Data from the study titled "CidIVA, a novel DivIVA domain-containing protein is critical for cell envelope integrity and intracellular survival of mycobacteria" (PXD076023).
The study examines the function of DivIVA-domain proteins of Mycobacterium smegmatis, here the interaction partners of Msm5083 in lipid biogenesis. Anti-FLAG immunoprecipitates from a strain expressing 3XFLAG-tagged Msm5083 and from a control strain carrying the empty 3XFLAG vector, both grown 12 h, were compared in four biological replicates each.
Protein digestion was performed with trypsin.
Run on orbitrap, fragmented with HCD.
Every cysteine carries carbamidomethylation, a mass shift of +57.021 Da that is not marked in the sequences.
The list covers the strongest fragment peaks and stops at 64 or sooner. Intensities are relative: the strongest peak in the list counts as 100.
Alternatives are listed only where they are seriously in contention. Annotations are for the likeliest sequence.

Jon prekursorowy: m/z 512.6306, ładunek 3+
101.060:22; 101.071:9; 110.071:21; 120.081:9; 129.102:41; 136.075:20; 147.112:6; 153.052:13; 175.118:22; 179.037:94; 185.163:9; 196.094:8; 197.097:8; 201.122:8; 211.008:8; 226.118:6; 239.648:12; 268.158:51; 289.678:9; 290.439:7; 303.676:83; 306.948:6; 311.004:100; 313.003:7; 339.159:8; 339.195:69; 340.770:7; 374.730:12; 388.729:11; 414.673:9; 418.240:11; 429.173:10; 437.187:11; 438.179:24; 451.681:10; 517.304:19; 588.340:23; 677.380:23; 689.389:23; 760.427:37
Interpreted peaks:
  175.118 y1 +R
  418.240 y4 +ATA
  517.304 y5 +V
  588.340 y6 +A
  689.389 y7 +T
  760.427 y8 +A
  239.648 b4²⁺
  268.158 b5²⁺ +G
  303.676 b6²⁺ +A
  677.380 b7 +A
  339.195 b7²⁺
  388.729 b8²⁺ +V
  110.071 imm H
Candidates:
#1 RALHGAAVATAVATAR	firm, 99%
Molecular formula: C65H114N24O19 | Monoisotopic mass: 1534.8692 Da | Precursor mass error: +0.5 ppm | Share of listed intensity explained: 46% | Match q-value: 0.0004 | Measured neutral mass: 1534.870 Da